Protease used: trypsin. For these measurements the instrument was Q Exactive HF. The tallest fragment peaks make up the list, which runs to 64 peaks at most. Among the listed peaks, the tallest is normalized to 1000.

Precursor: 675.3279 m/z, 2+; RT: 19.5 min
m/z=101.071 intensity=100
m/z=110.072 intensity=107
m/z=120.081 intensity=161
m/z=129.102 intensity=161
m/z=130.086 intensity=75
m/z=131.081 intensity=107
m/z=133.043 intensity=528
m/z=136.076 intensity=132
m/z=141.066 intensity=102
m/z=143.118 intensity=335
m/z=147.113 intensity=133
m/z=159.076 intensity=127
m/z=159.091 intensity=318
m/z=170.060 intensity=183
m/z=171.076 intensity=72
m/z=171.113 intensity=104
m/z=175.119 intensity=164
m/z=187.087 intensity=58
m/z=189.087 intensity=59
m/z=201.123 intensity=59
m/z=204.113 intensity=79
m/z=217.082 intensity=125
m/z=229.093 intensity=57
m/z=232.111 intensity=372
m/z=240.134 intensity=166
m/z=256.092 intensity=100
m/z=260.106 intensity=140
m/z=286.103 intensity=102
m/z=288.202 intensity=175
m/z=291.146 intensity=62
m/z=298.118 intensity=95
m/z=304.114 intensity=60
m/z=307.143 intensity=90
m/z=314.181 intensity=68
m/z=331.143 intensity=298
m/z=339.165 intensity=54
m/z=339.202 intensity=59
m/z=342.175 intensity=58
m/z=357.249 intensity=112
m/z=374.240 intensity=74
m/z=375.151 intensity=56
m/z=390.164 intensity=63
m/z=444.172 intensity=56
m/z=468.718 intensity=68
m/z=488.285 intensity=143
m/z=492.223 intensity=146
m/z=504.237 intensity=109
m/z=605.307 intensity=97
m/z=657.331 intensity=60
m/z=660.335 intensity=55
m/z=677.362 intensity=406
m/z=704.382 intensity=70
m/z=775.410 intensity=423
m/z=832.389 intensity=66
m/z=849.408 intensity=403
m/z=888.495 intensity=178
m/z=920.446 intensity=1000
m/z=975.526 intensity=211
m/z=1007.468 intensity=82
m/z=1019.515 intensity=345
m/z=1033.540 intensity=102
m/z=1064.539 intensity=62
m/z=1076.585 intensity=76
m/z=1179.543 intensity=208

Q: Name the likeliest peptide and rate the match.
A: GIC[Carbamidomethyl]VAD[Carbamidomethyl]PYEIR (0.90)

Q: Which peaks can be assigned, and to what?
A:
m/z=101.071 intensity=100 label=none
m/z=110.072 intensity=107 label=none
m/z=120.081 intensity=161 label=none
m/z=129.102 intensity=161 label=none
m/z=130.086 intensity=75 label=none
m/z=131.081 intensity=107 label=none
m/z=133.043 intensity=528 label=immonium C(cam)
m/z=136.076 intensity=132 label=immonium Y
m/z=141.066 intensity=102 label=none
m/z=143.118 intensity=335 label=a2
m/z=147.113 intensity=133 label=none
m/z=159.076 intensity=127 label=none
m/z=159.091 intensity=318 label=none
m/z=170.060 intensity=183 label=none
m/z=171.076 intensity=72 label=none
m/z=171.113 intensity=104 label=b2
m/z=175.119 intensity=164 label=y1
m/z=187.087 intensity=58 label=none
m/z=189.087 intensity=59 label=none
m/z=201.123 intensity=59 label=none
m/z=204.113 intensity=79 label=none
m/z=217.082 intensity=125 label=none
m/z=229.093 intensity=57 label=none
m/z=232.111 intensity=372 label=none
m/z=240.134 intensity=166 label=none
m/z=256.092 intensity=100 label=none
m/z=260.106 intensity=140 label=none
m/z=286.103 intensity=102 label=none
m/z=288.202 intensity=175 label=y2
m/z=291.146 intensity=62 label=none
m/z=298.118 intensity=95 label=none
m/z=304.114 intensity=60 label=none
m/z=307.143 intensity=90 label=none
m/z=314.181 intensity=68 label=none
m/z=331.143 intensity=298 label=b3
m/z=339.165 intensity=54 label=none
m/z=339.202 intensity=59 label=none
m/z=342.175 intensity=58 label=none
m/z=357.249 intensity=112 label=none
m/z=374.240 intensity=74 label=none
m/z=375.151 intensity=56 label=none
m/z=390.164 intensity=63 label=int. PYE
m/z=444.172 intensity=56 label=none
m/z=468.718 intensity=68 label=none
m/z=488.285 intensity=143 label=none
m/z=492.223 intensity=146 label=none
m/z=504.237 intensity=109 label=none
m/z=605.307 intensity=97 label=none
m/z=657.331 intensity=60 label=none
m/z=660.335 intensity=55 label=y5-NH3
m/z=677.362 intensity=406 label=y5
m/z=704.382 intensity=70 label=none
m/z=775.410 intensity=423 label=none
m/z=832.389 intensity=66 label=y6-NH3
m/z=849.408 intensity=403 label=y6
m/z=888.495 intensity=178 label=none
m/z=920.446 intensity=1000 label=y7
m/z=975.526 intensity=211 label=none
m/z=1007.468 intensity=82 label=none
m/z=1019.515 intensity=345 label=y8
m/z=1033.540 intensity=102 label=none
m/z=1064.539 intensity=62 label=none
m/z=1076.585 intensity=76 label=none
m/z=1179.543 intensity=208 label=y9

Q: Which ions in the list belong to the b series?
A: b2 and b3.